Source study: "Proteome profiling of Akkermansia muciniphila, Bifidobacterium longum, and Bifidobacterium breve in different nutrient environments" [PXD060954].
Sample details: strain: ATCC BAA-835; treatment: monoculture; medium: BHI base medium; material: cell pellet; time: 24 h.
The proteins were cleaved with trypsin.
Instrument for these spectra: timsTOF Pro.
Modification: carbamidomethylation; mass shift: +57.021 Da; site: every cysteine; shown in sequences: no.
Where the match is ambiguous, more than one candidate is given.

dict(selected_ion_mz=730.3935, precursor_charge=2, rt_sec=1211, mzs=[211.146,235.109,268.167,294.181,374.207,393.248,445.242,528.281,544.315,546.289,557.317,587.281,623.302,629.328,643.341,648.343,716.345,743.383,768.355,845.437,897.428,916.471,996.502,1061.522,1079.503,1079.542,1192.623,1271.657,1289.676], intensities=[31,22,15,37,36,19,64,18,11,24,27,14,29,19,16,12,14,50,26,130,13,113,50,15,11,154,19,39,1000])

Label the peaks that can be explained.
294.181,y2
393.248,y3
643.341,y5
845.437,y7
916.471,y8
1079.542,y9
1192.623,y10
1289.676,y11
268.167,b3
544.315,b5
1061.522,y9-H2O
1271.657,y11-H2O
211.146,PI internal
235.109,YA internal
374.207,PIY internal
445.242,PIYA internal
546.289,PIYAT internal

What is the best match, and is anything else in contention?
AVPIYATTSYVFK
ID confidence: confident

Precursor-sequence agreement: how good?
Error -2.3 ppm vs. calculated m/z 730.3952.